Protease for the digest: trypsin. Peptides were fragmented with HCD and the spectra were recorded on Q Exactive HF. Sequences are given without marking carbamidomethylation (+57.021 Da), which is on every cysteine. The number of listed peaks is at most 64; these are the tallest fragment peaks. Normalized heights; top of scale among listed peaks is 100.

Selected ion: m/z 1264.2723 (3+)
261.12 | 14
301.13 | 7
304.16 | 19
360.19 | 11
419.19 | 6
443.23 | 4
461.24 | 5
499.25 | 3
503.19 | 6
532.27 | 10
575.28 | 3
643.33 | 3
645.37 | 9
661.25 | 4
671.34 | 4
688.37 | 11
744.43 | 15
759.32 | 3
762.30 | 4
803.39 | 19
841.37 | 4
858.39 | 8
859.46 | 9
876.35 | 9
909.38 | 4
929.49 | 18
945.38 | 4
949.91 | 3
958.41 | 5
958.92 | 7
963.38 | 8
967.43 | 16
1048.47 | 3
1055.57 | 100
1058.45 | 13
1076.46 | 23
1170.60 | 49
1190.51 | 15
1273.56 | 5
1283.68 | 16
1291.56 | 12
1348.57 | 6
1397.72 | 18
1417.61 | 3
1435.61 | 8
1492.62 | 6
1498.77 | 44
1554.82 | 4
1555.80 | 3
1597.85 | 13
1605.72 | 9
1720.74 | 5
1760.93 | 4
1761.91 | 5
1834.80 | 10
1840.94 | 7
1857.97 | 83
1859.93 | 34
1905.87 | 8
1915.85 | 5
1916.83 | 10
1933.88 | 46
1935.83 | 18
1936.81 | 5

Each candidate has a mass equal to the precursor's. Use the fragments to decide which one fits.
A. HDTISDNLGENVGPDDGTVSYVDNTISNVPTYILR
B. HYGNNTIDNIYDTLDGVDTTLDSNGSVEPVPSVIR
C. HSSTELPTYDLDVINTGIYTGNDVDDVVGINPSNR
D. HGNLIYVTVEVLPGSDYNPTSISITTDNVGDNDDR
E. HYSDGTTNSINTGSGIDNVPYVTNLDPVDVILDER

HYSDGTTNSINTGSGIDNVPYVTNLDPVDVILDER, listed as E. Matched b and y ions by option: 0 for A, 2 for B, 0 for C, 4 for D and 31 for E.

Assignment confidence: firm
What each peak is:
- 261.12: PY internal
- 301.13: b2
- 304.16: y2
- 360.19: VPY internal
- 419.19: y3
- 461.24: PYVT internal
- 503.19: b4
- 532.27: y4
- 575.28: PYVTN internal
- 661.25: b6
- 688.37: PYVTNL internal
- 744.43: y6
- 762.30: b7
- 859.46: y7
- 876.35: b8
- 909.38: b18-NH3^2
- 929.49: y16^2
- 945.38: b9-H2O
- 958.92: b19-NH3^2
- 963.38: b9
- 967.43: b19^2
- 1048.47: a10
- 1055.57: y9
- 1058.45: b10-H2O
- 1076.46: b10
- 1170.60: y10
- 1190.51: b11
- 1273.56: b12-H2O
- 1283.68: y11
- 1291.56: b12
- 1348.57: b13
- 1397.72: y12
- 1417.61: b14-H2O
- 1435.61: b14
- 1492.62: b15
- 1498.77: y13
- 1597.85: y14
- 1605.72: b16
- 1720.74: b17
- 1760.93: y15
- 1834.80: b18
- 1840.94: y16-NH3
- 1857.97: y16
- 1905.87: a19
- 1915.85: b19-H2O
- 1916.83: b19-NH3
- 1933.88: b19